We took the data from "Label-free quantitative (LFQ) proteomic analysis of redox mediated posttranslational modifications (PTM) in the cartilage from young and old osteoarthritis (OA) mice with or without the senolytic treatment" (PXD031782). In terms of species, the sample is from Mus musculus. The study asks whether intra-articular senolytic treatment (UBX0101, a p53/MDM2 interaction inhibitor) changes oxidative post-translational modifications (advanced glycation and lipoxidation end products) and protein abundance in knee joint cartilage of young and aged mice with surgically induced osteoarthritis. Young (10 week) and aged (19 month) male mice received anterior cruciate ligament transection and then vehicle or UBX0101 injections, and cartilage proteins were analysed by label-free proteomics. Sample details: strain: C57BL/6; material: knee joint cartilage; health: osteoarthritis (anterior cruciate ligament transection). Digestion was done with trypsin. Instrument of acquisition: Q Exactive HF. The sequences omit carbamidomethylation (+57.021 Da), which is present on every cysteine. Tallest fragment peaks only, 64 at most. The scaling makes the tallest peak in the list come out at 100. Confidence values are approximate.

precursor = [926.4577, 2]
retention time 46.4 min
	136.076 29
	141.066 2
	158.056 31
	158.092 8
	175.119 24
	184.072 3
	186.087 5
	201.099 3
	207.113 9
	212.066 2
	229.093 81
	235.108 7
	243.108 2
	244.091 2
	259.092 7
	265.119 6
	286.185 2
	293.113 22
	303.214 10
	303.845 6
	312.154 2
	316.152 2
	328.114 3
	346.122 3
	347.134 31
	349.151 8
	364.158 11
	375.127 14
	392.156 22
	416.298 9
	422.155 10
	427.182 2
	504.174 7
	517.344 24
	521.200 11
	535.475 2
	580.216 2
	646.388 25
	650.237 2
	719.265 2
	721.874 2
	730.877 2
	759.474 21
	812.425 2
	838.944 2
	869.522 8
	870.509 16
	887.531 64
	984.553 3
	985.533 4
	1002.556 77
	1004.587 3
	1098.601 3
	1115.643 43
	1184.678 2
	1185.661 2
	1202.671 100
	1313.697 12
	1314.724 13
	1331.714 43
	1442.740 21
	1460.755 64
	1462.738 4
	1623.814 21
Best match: [Carbamyl]-NAYEESLDQLETLKR (very likely)
Modified residues: carbamylation on the N-terminus | Chemical formula: C78H126N22O30 | Cleavages seen: 14 of 14 | Observed mass: 1850.901 Da | Order taken from the database: none
Ion assignments: imm(Y) = 136.08, b1 = 158.06, y1-NH3 = 158.09, y1 = 175.12, a2 = 201.10, internal-AY-CO = 207.11, b2-NH3 = 212.07, b2 = 229.09, internal-AY = 235.11, internal-DQ = 244.09, internal-EE = 259.09, internal-YE-CO = 265.12, y2-NH3 = 286.19, internal-YE = 293.11, y2 = 303.21, internal-SLD = 316.15, internal-EES-H2O = 328.11, internal-EES = 346.12, a3 = 364.16, b3-NH3 = 375.13, b3 = 392.16, y3 = 416.30, internal-YEE = 422.16, b4-NH3 = 504.17, y4 = 517.34, b4 = 521.20, y5 = 646.39, b5 = 650.24, b6-H2O = 719.27, y12-H2O++ = 721.87, y12++ = 730.88, y6 = 759.47, y7-H2O = 869.52, y7-NH3 = 870.51, y7 = 887.53, y8-H2O = 984.55, y8-NH3 = 985.53, y8 = 1002.56, y9-NH3 = 1098.60, y9 = 1115.64, y10-NH3 = 1185.66, y10 = 1202.67, y11-H2O = 1313.70, y11 = 1331.71, y12-H2O = 1442.74, y12 = 1460.76, y13 = 1623.81